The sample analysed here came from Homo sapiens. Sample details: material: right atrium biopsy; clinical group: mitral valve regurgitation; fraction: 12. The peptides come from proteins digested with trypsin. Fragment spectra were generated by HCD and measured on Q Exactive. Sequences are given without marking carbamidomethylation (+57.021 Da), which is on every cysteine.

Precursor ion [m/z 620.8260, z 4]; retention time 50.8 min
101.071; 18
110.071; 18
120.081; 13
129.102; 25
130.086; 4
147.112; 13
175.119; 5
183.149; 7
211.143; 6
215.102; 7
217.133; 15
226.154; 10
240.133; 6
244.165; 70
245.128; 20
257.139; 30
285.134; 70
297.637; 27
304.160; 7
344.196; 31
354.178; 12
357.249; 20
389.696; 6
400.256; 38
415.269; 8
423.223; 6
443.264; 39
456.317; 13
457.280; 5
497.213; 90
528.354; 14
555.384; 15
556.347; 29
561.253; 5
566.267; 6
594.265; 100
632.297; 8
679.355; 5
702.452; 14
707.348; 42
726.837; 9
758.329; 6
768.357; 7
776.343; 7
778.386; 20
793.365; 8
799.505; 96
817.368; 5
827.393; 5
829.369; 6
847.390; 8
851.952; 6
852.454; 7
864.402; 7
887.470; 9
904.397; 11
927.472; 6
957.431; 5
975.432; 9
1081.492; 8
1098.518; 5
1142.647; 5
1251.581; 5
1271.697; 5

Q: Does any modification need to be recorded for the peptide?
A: No reportable modification.

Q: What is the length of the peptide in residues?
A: Peptide length = 22 residues.

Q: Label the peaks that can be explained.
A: [(101.07, "imm(Q)"), (110.07, "imm(H)"), (120.08, "imm(F)"), (129.10, "y1-H2O"), (130.09, "y1-NH3"), (147.11, "y1"), (183.15, "int(PL-CO)"), (211.14, "int(PL)"), (217.13, "int(FP-CO)"), (226.15, "y2-H2O"), (244.17, "y2"), (245.13, "int(FP)"), (257.14, "a2"), (285.13, "b2"), (297.64, "b5^2+"), (344.20, "int(PFV)"), (354.18, "b6^2+"), (357.25, "y3"), (389.70, "b7^2+"), (400.26, "y7^2+"), (423.22, "int(PDPL)"), (443.26, "int(PFVV)"), (456.32, "y4"), (497.21, "b4"), (555.38, "y5"), (556.35, "int(PFVVL)"), (566.27, "a5"), (594.27, "b5"), (679.36, "a6"), (702.45, "y6"), (707.35, "b6"), (726.84, "b13^2+"), (768.36, "b14-H2O^2+"), (778.39, "b7"), (799.51, "y7"), (851.95, "y15^2+"), (852.45, "y15^2+ 13C"), (887.47, "y16^2+"), (1081.49, "b10"), (1142.65, "y10"), (1271.70, "y11")]

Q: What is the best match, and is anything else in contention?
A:
- HFPDPLASSEKENTQPFVVLPK (prob. 99%)

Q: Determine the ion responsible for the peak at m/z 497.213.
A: Peak at m/z 497.213, assigned b4: the first 4 residues (HFPD), charge 1+.

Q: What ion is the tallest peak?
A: m/z 594.265 is assigned as b5, that is, the first 5 residues (HFPDP), charge 1+.

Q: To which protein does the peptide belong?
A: Protein Niban 1 (NIBAN1, Q9BZQ8), residues 139 to 160.